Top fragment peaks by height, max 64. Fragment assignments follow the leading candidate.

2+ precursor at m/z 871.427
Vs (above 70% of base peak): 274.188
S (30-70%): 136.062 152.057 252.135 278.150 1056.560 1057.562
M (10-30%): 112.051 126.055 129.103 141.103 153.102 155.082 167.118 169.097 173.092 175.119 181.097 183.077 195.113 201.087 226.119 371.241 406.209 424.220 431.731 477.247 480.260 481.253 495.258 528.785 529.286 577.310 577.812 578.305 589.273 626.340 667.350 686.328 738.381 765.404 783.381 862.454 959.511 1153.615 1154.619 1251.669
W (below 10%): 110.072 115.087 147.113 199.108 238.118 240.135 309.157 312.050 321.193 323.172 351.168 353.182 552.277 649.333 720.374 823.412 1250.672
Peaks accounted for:
- y1, 175.12
- y2, 274.19
- y7, 765.40
- y8, 862.45
- y8^2+, 431.73
- y9, 959.51
- y9^2+, 480.26
- y10, 1056.56
- y10^2+, 528.79
- y11, 1153.62
- y11^2+, 577.31
- y12, 1250.67
- b3, 240.14
- y13-98^2+, 667.35
- a2, 115.09
- internal PPAHAD, 589.27
- Imm-H, 110.07
- y10^2+ isotope, 529.29
- y11^2+ isotope, 577.81
- y10 isotope, 1057.56
- y11 isotope, 1154.62
Sequence: AAPAT[+79.9663]PPPPPPAHADVR (99%)
Formula: C75H117N22O24P; Intensity explained: 39%; Bonds covered: 9 of 16; Protein match: Anucleate primary sterigmata protein B (NCU17239, V5IMM0); Neutral mass: 1740.839 Da; Termini: one end was not made by the enzyme

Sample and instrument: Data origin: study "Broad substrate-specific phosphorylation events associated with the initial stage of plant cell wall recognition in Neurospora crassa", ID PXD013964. The origin of the sample is Neurospora crassa. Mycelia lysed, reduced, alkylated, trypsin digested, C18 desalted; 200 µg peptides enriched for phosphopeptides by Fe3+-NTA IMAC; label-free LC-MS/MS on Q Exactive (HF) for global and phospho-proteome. The digestion used trypsin.